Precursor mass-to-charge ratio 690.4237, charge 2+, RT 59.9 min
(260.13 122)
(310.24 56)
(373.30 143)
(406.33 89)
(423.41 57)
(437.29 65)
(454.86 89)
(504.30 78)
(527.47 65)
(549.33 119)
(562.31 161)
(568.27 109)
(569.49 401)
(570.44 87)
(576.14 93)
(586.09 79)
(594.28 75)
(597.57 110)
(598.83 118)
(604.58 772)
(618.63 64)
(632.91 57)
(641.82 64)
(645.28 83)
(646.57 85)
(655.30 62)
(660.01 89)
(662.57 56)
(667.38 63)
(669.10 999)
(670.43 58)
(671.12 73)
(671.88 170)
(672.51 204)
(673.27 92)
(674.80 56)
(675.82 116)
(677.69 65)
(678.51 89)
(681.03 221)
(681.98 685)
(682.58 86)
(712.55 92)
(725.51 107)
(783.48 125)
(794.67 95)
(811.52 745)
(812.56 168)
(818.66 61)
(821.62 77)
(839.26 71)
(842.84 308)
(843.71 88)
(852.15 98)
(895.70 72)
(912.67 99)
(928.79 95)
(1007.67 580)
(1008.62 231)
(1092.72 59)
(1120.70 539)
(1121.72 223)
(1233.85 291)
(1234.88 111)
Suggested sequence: [+43.0058]-EVGRLNVPVILK, 0.70
Labelled peaks:
260.13,y2
373.30,y3
406.33,b7²⁺
454.86,b8²⁺
504.30,b9²⁺
569.49,y5
604.58,y11²⁺
712.55,b6
783.48,a7
811.52,b7
812.56,b7+i
895.70,y8
1007.67,b9
1008.62,b9+i
1092.72,a10
1120.70,b10
1121.72,b10+i
1233.85,b11
1234.88,b11+i

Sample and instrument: Sample species: Acidithiobacillus caldus. Acetone-precipitated proteins dissolved in urea/thiourea, reduced with DTT, alkylated with iodoacetamide, digested with LysC then trypsin, desalted on STAGE tips; nano-LC with a 180 min gradient, Orbitrap MS/MS, positive mode, data-dependent acquisition. Recorded for this sample: strain: DSM 8584; genome: GCF_000175575.2; setting: axenic continuous culture, 38 °C; medium: Mackintosh basal salt medium with 5 mM potassium tetrathionate, pH 2.0. Proteins were subjected to digestion with trypsin. Mass spectrometer LTQ Orbitrap Elite, fragmentation CID. Low-resolution MS/MS; allow 0.5 m/z on fragment masses.